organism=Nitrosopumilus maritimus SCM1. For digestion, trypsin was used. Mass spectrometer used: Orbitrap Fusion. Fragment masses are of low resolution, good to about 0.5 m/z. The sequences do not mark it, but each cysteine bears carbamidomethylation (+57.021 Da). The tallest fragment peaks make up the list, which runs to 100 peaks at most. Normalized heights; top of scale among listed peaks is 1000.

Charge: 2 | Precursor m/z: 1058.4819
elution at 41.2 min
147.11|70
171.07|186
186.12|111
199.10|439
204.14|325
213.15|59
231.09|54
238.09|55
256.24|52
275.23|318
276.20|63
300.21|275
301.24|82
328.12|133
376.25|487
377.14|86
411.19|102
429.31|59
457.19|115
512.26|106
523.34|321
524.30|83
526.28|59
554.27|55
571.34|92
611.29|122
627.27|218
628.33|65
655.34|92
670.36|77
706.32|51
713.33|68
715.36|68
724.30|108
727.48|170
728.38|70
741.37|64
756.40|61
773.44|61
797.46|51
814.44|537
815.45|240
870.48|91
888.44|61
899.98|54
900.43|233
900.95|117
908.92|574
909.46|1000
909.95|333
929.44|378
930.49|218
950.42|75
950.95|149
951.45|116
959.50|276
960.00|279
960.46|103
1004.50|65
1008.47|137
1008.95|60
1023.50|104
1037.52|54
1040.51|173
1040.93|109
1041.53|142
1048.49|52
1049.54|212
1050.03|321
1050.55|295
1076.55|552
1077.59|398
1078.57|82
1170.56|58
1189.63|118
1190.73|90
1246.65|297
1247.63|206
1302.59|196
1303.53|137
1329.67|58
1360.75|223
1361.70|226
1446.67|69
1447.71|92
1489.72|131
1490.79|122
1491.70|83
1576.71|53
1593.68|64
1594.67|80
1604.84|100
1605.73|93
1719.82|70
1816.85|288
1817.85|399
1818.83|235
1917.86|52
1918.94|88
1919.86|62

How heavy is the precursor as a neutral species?
2114.949 Da, which is the difference m/z − 1.00728 multiplied by 2.

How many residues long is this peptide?
20 residues in total.

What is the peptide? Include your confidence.
TPTPDDENGLFDSGFFTAGK 99%

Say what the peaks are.
908.92 [y17 2+], 1076.55 [y10], 814.44 [y8], 376.25 [y4], 199.10 [b2], 1817.85 [y17 13C], 1077.59 [y10 13C], 929.44 [y9], 204.14 [y2], 523.34 [y5], 275.23 [y3], 1246.65 [y12], 1816.85 [y17], 959.50 [y18 2+], 300.21 [b3], 815.45 [y8 13C], 1360.75 [y13], 627.27 [b6], 930.49 [y9 13C], 1049.54 [prec-H2O 2+], 1247.63 [y12 13C], 1302.59 [b12], 171.07 [a2], 1040.51 [b10], 727.48 [y7], 1303.53 [b12 13C], 1489.72 [y14], 1490.79 [y14 13C], 1189.63 [y11], 186.12 [y2-H2O], 512.26 [b5], 1023.50 [b10-NH3], 1604.84 [y15], 1605.73 [y15 13C], 870.48 [b8], 1190.73 [y11 13C], 377.14 [y4 13C], 524.30 [y5 13C], 670.36 [y6], 950.42 [y18-H2O 2+], 1719.82 [y16], 147.11 [y1], 1446.67 [b14], 628.33 [b6 13C], 1593.68 [b15], 756.40 [b7], 1170.56 [b11-NH3], 899.98 [y17-H2O 2+], 1576.71 [b15-NH3], 1917.86 [y18], 797.46 [y8-NH3]

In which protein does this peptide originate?
Blue (type 1) copper domain-containing protein (Nmar_0918, A9A2A3), residues 85 to 104.

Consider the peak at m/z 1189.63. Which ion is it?
The m/z 1189.63 peak is y11, meaning the last 11 residues (LFDSGFFTAGK), charge 1+.

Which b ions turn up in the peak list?
b2, b3, b5, b6, b7, b8, b10, b12, b14 and b15.